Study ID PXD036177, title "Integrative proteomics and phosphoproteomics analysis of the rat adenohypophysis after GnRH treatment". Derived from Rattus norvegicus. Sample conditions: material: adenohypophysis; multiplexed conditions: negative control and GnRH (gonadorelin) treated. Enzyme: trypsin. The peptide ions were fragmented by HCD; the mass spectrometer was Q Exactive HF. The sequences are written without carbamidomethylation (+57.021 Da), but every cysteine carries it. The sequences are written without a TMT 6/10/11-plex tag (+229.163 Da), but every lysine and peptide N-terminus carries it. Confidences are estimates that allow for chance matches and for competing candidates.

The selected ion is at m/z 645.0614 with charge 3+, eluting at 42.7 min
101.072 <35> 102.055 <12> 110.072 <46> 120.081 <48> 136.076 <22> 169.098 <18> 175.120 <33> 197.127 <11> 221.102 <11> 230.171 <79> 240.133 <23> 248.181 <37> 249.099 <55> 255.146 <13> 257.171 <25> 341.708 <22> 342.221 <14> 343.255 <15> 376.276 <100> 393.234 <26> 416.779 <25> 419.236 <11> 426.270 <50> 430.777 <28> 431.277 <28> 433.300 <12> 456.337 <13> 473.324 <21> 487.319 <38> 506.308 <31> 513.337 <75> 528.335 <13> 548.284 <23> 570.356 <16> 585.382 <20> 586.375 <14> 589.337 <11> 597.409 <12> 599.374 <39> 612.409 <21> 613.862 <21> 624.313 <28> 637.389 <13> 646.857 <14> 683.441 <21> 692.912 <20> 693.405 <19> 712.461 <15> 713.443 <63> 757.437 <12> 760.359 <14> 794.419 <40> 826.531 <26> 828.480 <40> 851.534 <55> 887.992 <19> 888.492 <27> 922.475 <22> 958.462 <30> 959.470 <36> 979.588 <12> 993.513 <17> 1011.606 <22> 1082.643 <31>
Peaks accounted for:
* 376.276 = y1 +K
* 513.337 = y2 +H
* 257.171 = y2 2+
* 612.409 = y3 +V
* 683.441 = y4 +A
* 342.221 = y4 2+
* 851.534 = y6 +PA
* 426.270 = y6 2+
* 979.588 = y8 +GA
* 343.255 = b1 +L
* 456.337 = b2 +L
* 585.382 = b3 +E
* 713.443 = b4 +Q
* 826.531 = b5 +L
* 1011.606 = b7 +QG
* 1082.643 = b8 +A
* 240.133 = int APA
* 101.072 = imm Q
* 102.055 = imm E
* 110.072 = imm H
* 230.171 = tag ion
Match: LLEQLQGAPAAVHK
Certainty: very strong, 99%
Mods: only the fixed ones
Calculated monoisotopic mass: 1932.1562 Da
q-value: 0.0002
From protein: 5'-(N(7)-methylguanosine 5'-triphospho)-[mRNA] hydrolase (Dcp1b, D3ZZJ7)
Precursor neutral mass: 1932.162 Da
Order taken from the database: P9-A10